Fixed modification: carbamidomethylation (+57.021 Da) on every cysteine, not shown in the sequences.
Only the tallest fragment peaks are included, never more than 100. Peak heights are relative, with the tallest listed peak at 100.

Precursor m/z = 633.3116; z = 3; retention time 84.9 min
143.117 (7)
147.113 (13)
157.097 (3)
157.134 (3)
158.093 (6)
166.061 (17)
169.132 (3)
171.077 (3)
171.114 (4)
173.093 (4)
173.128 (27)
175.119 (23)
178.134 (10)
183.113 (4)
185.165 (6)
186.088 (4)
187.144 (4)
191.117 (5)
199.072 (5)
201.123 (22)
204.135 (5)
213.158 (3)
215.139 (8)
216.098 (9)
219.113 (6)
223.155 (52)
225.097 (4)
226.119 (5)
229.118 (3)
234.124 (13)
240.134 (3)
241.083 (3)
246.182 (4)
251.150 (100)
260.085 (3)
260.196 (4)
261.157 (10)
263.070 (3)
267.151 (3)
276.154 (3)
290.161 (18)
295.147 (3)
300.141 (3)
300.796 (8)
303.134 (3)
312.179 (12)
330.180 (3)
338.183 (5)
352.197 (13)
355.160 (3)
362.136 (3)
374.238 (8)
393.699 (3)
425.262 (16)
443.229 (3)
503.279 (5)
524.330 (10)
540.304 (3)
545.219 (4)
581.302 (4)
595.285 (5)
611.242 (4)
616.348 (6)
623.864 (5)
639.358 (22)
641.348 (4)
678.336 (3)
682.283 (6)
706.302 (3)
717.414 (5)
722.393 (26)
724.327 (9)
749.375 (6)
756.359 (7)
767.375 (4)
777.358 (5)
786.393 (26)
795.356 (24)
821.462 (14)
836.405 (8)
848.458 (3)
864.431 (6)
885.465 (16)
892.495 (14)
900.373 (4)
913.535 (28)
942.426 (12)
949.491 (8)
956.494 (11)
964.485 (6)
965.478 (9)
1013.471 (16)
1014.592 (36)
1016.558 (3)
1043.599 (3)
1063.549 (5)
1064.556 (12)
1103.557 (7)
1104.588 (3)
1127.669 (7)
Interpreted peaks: 175.119 is y1, 312.179 is y2, 425.262 is y3, 524.330 is y4, 639.358 is y5, 786.393 is y6, 393.699 is y6++, 885.465 is y7, 443.229 is y7++, 956.494 is y8, 1103.557 is y9, 251.150 is b2, 338.183 is b3, 595.285 is b5, 724.327 is b6, 795.356 is b7, 942.426 is b8, 1013.471 is b9, 158.093 is y1-NH3, 295.147 is y2-NH3, 722.393 is y6-CH4SO, 821.462 is y7-CH4SO, 892.495 is y8-CH4SO, 777.358 is b7-H2O, 223.155 is a2, 143.117 is internal AV-CO, 171.114 is internal AV, 185.165 is internal VL-CO, 191.117 is internal AF-CO, 213.158 is internal VL, 216.098 is internal SQ, 219.113 is internal AF, 225.097 is internal HS, 263.070 is internal M[Oxidation]D, 362.136 is internal VM[Oxidation]D
Peptide call: IHSQEEAFAVM[Oxidation]DVLHR
Posterior probability: 0.99
Could also be: none close
Mods: oxidation on M11; Formula: C82H128N24O26S; Share of listed intensity explained: 52%; Backbone bonds with an ion: 13 of 15; Neutral mass: 1896.913 Da; Order not shown by the fragments: I1-H2, Q4-E5
Probable second peptide in the scan: HLTPVTLELGGK [z=2] - 147.113 is y1, 204.135 is y2, 261.157 is y3, 352.197 is b3, 374.238 is y4, 503.279 is y5, 717.414 is y7, 913.535 is y9, 1127.669 is y11

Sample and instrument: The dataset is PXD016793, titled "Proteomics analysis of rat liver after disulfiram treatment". The specimen is from Rattus norvegicus. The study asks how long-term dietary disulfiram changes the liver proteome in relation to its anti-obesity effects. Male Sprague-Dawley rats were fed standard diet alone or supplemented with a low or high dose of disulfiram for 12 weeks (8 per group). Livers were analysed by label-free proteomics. Experimental condition: strain: Sprague-Dawley; material: liver; treatment: disulfiram; dose: 100 mg/kg body weight; medium: standard diet; time: 12 weeks. Proteins were subjected to digestion with trypsin. Note that the data were acquired on Q Exactive with HCD fragmentation.